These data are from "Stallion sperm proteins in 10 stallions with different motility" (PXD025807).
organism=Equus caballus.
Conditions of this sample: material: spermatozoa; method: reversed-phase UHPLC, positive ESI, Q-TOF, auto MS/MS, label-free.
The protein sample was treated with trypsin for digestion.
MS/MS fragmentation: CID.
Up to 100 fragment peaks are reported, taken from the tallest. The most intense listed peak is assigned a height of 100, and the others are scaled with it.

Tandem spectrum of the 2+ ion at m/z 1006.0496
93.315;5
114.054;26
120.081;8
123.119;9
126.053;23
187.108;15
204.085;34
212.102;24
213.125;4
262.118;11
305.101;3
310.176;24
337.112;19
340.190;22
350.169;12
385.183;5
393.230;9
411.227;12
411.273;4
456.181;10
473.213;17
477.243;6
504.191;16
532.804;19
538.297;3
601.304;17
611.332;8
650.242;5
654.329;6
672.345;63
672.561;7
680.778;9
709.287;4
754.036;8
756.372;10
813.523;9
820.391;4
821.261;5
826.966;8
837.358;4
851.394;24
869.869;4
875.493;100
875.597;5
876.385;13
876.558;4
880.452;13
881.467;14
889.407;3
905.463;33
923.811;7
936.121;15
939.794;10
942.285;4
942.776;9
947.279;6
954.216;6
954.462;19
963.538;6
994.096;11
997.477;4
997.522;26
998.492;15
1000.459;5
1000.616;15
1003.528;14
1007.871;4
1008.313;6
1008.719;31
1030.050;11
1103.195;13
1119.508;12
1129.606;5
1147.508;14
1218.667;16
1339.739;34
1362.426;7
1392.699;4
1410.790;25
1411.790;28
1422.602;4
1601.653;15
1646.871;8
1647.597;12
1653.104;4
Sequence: FNPNKAPIDSNPITLTIR
Est. probability: 0.90
Modifications: none; Elemental formula: C90H147N25O27; Calculated monoisotopic mass: 2010.0898 Da; Mass error: -2.6 ppm; Matched intensity: 30%; Measured neutral mass: 2010.085 Da
Assigned peaks:
m/z 120.081: Imm-F
m/z 262.118: b2
m/z 456.181: b4-NH3
m/z 473.213: b4
m/z 601.304: b5
m/z 654.329: b6-H2O
m/z 672.345: b6
m/z 813.523: y7
m/z 826.966: y15 2+
m/z 875.493: y16 2+
m/z 1129.606: y10
m/z 1339.739: y12
m/z 1410.790: y13
m/z 1411.790: y13 M+1